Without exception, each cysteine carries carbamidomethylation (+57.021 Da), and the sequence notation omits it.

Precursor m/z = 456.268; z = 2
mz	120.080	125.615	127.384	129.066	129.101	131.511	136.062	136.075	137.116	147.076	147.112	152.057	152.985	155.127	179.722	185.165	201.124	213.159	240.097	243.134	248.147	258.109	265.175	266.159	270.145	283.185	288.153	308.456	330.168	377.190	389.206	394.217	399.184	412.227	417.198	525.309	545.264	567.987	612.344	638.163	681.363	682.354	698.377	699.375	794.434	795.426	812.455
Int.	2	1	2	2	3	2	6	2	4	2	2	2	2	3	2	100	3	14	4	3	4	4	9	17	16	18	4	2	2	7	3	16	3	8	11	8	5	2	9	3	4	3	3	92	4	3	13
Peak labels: 137.12 y1-H2O | 155.13 y1 | 185.17 a2 | 201.12 IS internal | 213.16 b2 | 240.10 EQ-H2O internal | 243.13 IE internal | 258.11 EQ internal | 265.18 y2-H2O | 266.16 y2-NH3 | 270.15 ISS-H2O internal | 283.19 y2 | 288.15 ISS internal | 330.17 SIE internal | 394.22 y3-H2O | 412.23 y3 | 417.20 SSIE internal | 525.31 y4 | 612.34 y5 | 681.36 y6-H2O | 682.35 y6-NH3 | 699.38 y6 | 795.43 y7-NH3 | 812.46 y7
Plausible peptides:
  VISSIEQK[+8.0142] (prob. 65%)
  VLSSIEQK[+8.0142] (prob. 30%)
Mass alone cannot separate the I and L versions.

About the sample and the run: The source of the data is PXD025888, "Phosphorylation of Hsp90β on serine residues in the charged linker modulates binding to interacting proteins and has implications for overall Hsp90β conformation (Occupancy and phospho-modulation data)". The sample analysed here came from Homo sapiens. Note that the instrument was Orbitrap Fusion.